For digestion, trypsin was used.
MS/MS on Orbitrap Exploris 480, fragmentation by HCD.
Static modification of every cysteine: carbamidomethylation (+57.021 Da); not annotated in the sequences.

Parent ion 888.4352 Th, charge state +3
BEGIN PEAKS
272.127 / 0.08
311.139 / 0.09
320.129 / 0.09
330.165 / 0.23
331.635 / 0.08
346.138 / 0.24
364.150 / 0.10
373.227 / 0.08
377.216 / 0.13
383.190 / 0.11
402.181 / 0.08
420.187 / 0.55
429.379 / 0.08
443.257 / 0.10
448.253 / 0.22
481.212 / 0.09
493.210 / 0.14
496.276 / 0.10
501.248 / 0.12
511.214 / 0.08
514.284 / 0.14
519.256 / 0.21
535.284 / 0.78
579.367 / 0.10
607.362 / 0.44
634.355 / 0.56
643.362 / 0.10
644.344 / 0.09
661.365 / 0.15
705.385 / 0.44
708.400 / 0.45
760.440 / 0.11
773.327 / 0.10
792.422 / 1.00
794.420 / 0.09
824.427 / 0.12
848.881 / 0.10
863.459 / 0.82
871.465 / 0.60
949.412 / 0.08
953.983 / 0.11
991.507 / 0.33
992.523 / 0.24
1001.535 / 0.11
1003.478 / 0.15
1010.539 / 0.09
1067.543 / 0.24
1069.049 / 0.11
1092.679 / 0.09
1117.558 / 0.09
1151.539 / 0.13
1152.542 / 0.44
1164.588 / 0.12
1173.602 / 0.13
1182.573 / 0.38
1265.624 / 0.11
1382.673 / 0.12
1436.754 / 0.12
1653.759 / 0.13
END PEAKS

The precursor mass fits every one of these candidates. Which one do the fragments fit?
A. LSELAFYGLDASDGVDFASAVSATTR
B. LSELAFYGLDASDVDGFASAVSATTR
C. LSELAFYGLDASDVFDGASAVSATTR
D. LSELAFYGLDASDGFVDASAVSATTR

LSELAFYGLDASDVDGFASAVSATTR (B).

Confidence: 99%
What each peak is: 377.216 (y3); 448.253 (y4); 535.284 (y5); 634.355 (y6); 705.385 (y7); 792.422 (y8); 863.459 (y9); 1010.539 (y10); 1067.543 (y11); 1182.573 (y12); 330.165 (b3); 443.257 (b4); 514.284 (b5); 661.365 (b6); 824.427 (b7); 1382.673 (b13); 1653.759 (b16); 992.523 (y10-H2O); 496.276 (b5-H2O); 272.127 (internal VDG); 311.139 (internal FY)